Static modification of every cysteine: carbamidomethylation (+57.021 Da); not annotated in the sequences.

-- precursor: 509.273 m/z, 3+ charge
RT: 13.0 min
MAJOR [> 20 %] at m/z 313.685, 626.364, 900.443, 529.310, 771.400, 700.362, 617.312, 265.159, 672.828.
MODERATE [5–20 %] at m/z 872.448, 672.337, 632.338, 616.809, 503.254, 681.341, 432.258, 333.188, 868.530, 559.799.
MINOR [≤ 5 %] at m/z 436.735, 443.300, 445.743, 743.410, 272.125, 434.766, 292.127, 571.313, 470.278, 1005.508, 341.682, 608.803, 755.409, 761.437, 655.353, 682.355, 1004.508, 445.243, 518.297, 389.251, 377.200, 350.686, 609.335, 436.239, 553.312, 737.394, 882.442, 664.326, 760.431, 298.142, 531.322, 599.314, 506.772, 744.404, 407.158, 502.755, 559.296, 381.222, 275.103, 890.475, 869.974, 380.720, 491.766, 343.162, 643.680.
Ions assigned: [(333.188, "y3"), (432.258, "y4"), (529.310, "y5"), (265.159, "y5^2+"), (626.364, "y6"), (313.685, "y6^2+"), (755.409, "y7"), (700.362, "b6"), (350.686, "b6^2+"), (771.400, "b7"), (900.443, "b8"), (609.335, "y6-17"), (737.394, "y7-18"), (381.222, "b3-18"), (553.312, "b5-18"), (682.355, "b6-18"), (341.682, "b6-18^2+"), (377.200, "b7-18^2+"), (743.410, "a7"), (872.448, "a8"), (298.142, "AEP internal")]
Candidate peptides:
1) LREATEAEPPVSAR 99%
Calculated mass: 1524.7896 Da
Share of listed intensity explained: 68%
Bond coverage: 6 of 13
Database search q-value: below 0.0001
From protein: DNA-binding protein AsgB (asgB, Q1D899)
Protein positions: 148-161
Precursor neutral mass: 1524.797 Da
Probable co-eluting peptide: YQDIDEKNETLR, 3+, precursor 508.58. Ions: b2 292.127, y3 389.251, b3 407.158, y4 518.297, y5 632.338, y6 760.431, y8 1004.508

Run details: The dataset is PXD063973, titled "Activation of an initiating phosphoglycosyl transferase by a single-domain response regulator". The sample was obtained from Myxococcus xanthus DK 1622. Recorded for this sample: strain: DK1622 background; material: cells. The digesting enzyme was trypsin. Mass spectrometer Orbitrap Exploris 480, fragmentation HCD.